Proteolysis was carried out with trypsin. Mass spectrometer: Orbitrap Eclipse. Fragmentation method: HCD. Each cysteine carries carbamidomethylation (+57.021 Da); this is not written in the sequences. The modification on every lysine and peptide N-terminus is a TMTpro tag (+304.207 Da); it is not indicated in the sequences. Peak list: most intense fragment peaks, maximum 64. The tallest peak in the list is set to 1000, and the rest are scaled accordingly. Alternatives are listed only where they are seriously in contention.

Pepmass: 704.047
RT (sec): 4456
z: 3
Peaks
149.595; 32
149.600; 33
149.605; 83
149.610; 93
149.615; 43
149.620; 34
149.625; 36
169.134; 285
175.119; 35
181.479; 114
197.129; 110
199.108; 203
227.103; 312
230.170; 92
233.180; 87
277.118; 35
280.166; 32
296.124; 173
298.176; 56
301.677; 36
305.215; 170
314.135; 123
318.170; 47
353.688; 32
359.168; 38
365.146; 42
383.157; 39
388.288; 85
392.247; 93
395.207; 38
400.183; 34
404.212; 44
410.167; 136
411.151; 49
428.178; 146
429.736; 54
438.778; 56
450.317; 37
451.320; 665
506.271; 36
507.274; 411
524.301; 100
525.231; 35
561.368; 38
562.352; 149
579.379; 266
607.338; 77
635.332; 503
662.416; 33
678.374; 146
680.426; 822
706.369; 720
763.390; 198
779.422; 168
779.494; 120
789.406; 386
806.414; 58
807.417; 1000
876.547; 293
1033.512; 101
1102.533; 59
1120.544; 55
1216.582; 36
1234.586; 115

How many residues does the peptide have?
A total of 14 residues.

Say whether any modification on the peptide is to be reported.
Nope.

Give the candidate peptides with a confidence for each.
1. SDQATPESNPVTQK (confidence 0.99)

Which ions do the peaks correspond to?
807.417 b5+ | 680.426 y3+ | 706.369 b4+ | 451.320 y1+ | 635.332 b3+ | 507.274 b2+ | 789.406 b5-H2O+ | 227.103 PE internal | 876.547 y5+ | 169.134 PV-CO internal | 579.379 y2+ | 199.108 TP internal | 296.124 PES-H2O internal | 305.215 cleaved tag | 779.422 a5+ | 562.352 y2-NH3+ | 428.178 PESN internal | 678.374 a4+ | 314.135 PES internal | 779.494 y4+ | 1234.586 b9+ | 197.129 PV internal | 1033.512 b7+ | 392.247 b1+ | 607.338 a3+ | 1102.533 b8-H2O+ | 438.778 y5++ | 298.176 PVT internal | 1120.544 b8+ | 561.368 y2-H2O+ | 1216.582 b9-H2O+ | 525.231 PESNP internal | 662.416 y3-H2O+ | 280.166 PVT-H2O internal